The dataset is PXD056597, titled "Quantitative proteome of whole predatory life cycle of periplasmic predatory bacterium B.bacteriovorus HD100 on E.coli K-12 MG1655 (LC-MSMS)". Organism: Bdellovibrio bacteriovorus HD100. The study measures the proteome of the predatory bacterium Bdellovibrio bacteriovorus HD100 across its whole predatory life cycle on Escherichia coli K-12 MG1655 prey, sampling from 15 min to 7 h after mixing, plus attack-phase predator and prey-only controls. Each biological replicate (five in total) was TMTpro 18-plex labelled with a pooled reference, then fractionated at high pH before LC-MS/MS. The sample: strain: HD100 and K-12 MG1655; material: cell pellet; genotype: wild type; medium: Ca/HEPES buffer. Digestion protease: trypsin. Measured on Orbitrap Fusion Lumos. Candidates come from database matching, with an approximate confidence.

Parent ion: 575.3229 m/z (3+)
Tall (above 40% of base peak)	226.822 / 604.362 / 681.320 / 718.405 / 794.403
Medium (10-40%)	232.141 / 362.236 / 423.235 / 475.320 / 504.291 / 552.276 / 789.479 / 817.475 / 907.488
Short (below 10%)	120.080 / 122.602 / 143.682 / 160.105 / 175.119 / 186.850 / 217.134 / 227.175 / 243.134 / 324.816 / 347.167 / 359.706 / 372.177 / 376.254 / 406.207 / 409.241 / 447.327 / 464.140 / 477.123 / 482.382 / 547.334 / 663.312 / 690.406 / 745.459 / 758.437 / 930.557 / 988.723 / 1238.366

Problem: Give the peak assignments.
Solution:
| m/z | ion |
|---|---|
| 175.12 | y1 |
| 423.24 | y3 |
| 552.28 | y4 |
| 681.32 | y5 |
| 794.40 | y6 |
| 907.49 | y7 |
| 362.24 | b1 |
| 475.32 | b2 |
| 604.36 | b3 |
| 718.41 | b4 |
| 817.48 | b5 |
| 930.56 | b6 |
| 406.21 | y3-NH3 |
| 663.31 | y5-H2O |
| 447.33 | a2 |
| 690.41 | a4 |
| 789.48 | a5 |
| 227.18 | int II |
| 243.13 | int IE |
| 372.18 | int IEE |
| 120.08 | imm F |

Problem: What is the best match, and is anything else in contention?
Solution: [+304.2071]-GIENVIIEEFTR (0.99)